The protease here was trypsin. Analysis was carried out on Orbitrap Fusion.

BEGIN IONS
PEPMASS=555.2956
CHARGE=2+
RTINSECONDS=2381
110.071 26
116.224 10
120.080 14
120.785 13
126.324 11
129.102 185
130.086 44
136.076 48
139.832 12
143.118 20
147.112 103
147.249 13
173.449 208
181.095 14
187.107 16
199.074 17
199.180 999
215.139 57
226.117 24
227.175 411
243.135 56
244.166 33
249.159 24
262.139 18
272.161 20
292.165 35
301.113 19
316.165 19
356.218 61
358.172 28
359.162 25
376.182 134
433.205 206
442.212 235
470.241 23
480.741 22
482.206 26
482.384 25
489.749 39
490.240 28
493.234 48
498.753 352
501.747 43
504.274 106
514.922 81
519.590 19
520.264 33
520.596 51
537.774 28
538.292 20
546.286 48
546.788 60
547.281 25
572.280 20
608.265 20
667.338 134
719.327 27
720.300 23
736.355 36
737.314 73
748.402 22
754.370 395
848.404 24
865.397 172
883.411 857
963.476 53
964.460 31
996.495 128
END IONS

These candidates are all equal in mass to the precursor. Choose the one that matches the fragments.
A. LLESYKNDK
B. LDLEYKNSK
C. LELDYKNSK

Choice A (LLESYKNDK). Matched ions (b and y): 13 for A, 4 for B and 7 for C.

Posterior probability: 0.99
Fragment annotation: 199.180 = a2 | 883.411 = y7 | 227.175 = b2 | 754.370 = y6 | 498.753 = y8(2+) | 442.212 = y7(2+) | 433.205 = y7-18(2+) | 129.102 = y1-18 | 865.397 = y7-18 | 376.182 = y3 | 667.338 = y5 | 996.495 = y8 | 504.274 = y4 | 147.112 = y1 | 356.218 = b3 | 546.788 = prec-17(2+) | 215.139 = int LE-28 | 243.135 = int LE | 963.476 = b8 | 546.286 = prec-18(2+) | 136.076 = imm. Y | 130.086 = y1-17 | 489.749 = y8-18(2+) | 736.355 = y6-18 | 292.165 = int YK | 490.240 = y8-17(2+) | 358.172 = y3-18 | 262.139 = y2